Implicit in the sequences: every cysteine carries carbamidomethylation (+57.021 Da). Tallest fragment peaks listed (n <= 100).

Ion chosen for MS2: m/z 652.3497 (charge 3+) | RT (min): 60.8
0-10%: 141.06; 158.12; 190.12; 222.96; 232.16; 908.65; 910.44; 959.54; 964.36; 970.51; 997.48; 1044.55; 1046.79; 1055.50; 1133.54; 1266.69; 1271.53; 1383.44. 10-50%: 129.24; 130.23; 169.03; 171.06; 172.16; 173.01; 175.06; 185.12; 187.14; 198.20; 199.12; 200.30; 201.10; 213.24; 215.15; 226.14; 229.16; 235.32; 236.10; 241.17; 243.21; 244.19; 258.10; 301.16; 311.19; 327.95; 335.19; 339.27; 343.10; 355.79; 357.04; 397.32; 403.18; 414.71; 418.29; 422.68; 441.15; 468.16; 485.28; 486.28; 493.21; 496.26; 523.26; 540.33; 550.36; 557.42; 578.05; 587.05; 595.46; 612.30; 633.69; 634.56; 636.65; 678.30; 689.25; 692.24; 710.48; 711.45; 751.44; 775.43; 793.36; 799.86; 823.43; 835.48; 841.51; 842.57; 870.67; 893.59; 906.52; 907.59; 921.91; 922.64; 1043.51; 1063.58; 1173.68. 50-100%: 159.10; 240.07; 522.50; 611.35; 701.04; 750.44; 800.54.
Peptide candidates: {"LGSVVVEVEHLDKGFNGR": "very strong"}
PTMs: none
Molecular formula: C86H139N25O27
Calculated monoisotopic mass: 1954.0272 Da
Error: +0.0 ppm
Backbone bonds with an ion: 16 of 17
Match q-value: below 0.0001
Protein match: Energy-dependent translational throttle protein EttA (ettA, I7FI28)
Organism: Mycolicibacterium smegmatis
Observed mass: 1954.027 Da
Residues whose order the peaks leave open: F15-N16
Marked peaks: y1-NH3 = 158.12; b2 = 171.06; y1 = 175.06; y2 = 232.16; b3-H2O = 240.07; b3 = 258.10; b4 = 357.04; y7++ = 397.32; y4 = 493.21; y9++ = 522.50; y5 = 550.36; y10++ = 587.05; y11++ = 636.65; y6 = 678.30; y12++ = 701.04; y13++ = 750.44; y7 = 793.36; y14++ = 799.86; y8 = 906.52; y8 13C = 907.59; y17++ = 921.91; y9 = 1043.51; y9 13C = 1044.55; y11 = 1271.53

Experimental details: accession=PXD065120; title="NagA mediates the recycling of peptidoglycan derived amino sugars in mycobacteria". The sample was obtained from Mycolicibacterium smegmatis. Experimental condition: material: whole cells; medium: Middlebrook 7H9; time: mid-exponential phase (OD600 0.8); genotype: wild type. Proteins were cut into peptides with trypsin. The mass spectrometer was Orbitrap Fusion. Expect fragment mass errors of up to 0.5 m/z.